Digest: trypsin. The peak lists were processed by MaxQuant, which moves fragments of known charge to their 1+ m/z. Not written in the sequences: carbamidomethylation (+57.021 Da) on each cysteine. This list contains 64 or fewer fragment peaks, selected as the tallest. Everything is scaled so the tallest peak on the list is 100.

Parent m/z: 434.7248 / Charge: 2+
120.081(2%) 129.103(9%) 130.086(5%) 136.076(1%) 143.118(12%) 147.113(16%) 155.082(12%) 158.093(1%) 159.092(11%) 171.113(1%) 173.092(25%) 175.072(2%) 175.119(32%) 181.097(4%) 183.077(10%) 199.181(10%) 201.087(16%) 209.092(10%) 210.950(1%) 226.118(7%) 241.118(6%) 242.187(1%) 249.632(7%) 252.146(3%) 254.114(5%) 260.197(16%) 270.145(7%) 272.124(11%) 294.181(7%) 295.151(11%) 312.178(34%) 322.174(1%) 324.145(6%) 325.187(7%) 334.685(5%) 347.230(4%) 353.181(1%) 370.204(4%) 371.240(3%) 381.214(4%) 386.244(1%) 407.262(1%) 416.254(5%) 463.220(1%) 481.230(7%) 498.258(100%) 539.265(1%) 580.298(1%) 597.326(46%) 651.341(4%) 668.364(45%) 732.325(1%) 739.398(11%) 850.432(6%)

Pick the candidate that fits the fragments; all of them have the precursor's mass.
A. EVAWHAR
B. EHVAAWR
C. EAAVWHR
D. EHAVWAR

The answer is EAAVWHR, option C.

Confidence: 99%
Assignments: 143.118 is internal-AV-28 | 158.093 is y1-17 | 159.092 is immonium W | 171.113 is internal-AV | 173.092 is a2 | 175.119 is y1 | 183.077 is b2-18 | 201.087 is b2 | 254.114 is b3-18 | 272.124 is b3 | 295.151 is y2-17 | 312.178 is y2 | 324.145 is internal-WH | 334.685 is y5^2 | 353.181 is b4-18 | 370.204 is y6^2 | 481.230 is y3-17 | 498.258 is y3 | 539.265 is b5-18 | 580.298 is y4-17 | 597.326 is y4 | 651.341 is y5-17 | 668.364 is y5 | 739.398 is y6